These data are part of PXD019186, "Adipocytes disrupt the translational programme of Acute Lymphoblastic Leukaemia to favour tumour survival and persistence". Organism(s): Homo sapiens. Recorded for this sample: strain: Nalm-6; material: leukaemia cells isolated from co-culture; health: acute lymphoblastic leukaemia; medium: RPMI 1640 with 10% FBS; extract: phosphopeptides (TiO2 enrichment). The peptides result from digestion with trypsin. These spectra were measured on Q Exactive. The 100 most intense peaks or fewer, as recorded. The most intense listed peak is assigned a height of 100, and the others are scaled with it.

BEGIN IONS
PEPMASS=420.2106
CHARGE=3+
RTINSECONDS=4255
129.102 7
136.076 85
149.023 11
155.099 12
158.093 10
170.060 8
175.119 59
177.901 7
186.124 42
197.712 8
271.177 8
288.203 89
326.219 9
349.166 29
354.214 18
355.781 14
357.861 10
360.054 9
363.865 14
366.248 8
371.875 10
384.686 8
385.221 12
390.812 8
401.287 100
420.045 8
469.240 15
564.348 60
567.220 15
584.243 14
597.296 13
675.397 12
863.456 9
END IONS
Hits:
1. KGS(ph)VDQYLLR 99%
Modifications: phosphorylation on S3 | Elemental formula: C52H88N15O19P | Monoisotopic mass: 1257.6119 Da | Precursor error: -1.5 ppm | Matched intensity: 69% | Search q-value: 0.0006 | Protein match: E3 ubiquitin-protein ligase RNF169 (RNF169, Q8NCN4) | Residues: 691-700 | Organism: Homo sapiens | Order taken from the database: K1-G2, S3-D5
What each peak is: 175.12 [y_1], 288.20 [y_2], 401.29 [y_3], 564.35 [y_4], 186.12 [b_2], 567.22 [b_5], 158.09 [y_1-NH3], 271.18 [y_2-NH3], 354.21 [b_4-H3PO4], 469.24 [b_5-H3PO4], 597.30 [b_6-H3PO4], 136.08 [Imm-Y]